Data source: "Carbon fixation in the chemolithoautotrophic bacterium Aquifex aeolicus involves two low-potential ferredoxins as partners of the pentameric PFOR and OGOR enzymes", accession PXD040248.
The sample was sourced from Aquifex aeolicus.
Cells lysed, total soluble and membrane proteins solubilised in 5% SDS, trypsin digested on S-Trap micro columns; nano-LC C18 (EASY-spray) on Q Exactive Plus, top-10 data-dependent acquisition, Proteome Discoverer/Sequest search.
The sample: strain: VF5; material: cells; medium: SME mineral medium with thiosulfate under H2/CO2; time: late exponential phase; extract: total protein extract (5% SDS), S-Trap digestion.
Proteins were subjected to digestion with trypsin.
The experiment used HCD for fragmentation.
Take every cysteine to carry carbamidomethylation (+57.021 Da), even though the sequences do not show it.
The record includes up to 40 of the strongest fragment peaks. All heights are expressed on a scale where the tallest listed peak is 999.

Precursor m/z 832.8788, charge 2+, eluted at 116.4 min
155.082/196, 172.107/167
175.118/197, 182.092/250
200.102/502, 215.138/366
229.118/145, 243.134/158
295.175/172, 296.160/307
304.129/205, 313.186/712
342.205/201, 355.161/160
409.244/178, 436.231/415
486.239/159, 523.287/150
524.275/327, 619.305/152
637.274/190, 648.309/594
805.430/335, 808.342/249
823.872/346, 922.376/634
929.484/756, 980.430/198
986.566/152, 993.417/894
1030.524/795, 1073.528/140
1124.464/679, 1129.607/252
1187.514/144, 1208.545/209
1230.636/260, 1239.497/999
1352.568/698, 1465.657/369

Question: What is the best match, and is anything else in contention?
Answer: QALLDMANCPDNFR (prob. 99%)

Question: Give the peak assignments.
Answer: a2 172.107, y1 175.118, b2-H2O 182.092, b2 200.102, internal LD 229.118, b3-H2O 295.175, b3-NH3 296.160, b3 313.186, b4-NH3 409.244, y3 436.231, b5-H2O 523.287, b5-NH3 524.275, y5 648.309, y6 808.342, precursor-H2O(2+) 823.872, y7 922.376, y8 993.417, y9 1124.464, y10 1239.497, y11 1352.568, y12 1465.657

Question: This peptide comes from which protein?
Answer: Uncharacterized protein aq_591 (aq_591, O66853), residues 286 to 299.

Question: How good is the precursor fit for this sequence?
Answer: m/z (calc) = 832.8796; error = -1.0 ppm.

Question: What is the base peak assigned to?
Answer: Assignment for m/z 1239.497: y10, i.e. the last 10 residues (DMANCPDNFR), charge 1+.